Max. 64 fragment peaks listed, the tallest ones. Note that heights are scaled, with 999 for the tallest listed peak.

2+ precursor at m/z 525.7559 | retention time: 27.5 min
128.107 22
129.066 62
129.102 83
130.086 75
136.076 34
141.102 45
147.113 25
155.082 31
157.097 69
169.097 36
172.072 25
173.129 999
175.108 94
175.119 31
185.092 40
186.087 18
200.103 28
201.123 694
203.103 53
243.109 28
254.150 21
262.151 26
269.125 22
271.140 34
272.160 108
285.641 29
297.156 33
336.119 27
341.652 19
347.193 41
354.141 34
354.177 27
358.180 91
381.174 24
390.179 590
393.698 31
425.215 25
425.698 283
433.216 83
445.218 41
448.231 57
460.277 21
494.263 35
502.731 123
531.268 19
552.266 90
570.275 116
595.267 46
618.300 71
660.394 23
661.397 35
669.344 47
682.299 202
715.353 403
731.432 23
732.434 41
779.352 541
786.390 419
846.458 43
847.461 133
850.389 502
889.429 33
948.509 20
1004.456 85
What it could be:
  TVAPSM(+15.99)WSR [99%]
Calculated monoisotopic mass: 1049.4964 Da; Precursor error: +0.8 ppm; Bond coverage: 7 of 8; From protein: N-terminal methylation protein (SMUL_2236, A0AA86ANE3); Protein positions: 50-58; Species: Sulfurospirillum multivorans; Measured neutral mass: 1049.497 Da; Order not shown by the fragments: T1-V2
Interpreted peaks:
- 141.102: int(AP-CO)
- 157.097: int(PS-CO)
- 169.097: int(AP)
- 173.129: a2
- 175.119: y1
- 185.092: int(PS)
- 201.123: b2
- 254.150: b3-H2O
- 262.151: y2
- 272.160: b3
- 341.652: y5 2+
- 358.180: y6-CH4SO 2+
- 381.174: y6-H2O 2+
- 390.179: y6 2+
- 393.698: y7-CH4SO 2+
- 425.698: y7 2+
- 448.231: y3
- 531.268: y4-CH4SO
- 595.267: y4
- 618.300: y5-CH4SO
- 682.299: y5
- 715.353: y6-CH4SO
- 779.352: y6
- 786.390: y7-CH4SO
- 850.389: y7
Likely interfering peptide: TTDASLIAEK (2+), giving y1 147.113, b2 203.103, y3 347.193, y4 460.277, y6 660.394, y7 731.432, y8 846.458

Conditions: The study's record names Sulfurospirillum multivorans and Sulfurospirillum cavolei NBRC 109482. Conditions of this sample: material: cells; extract: crude extract, short SDS gel cleanup. Enzyme: trypsin. Mass spectrometer: Orbitrap Fusion. Fragmentation method: HCD.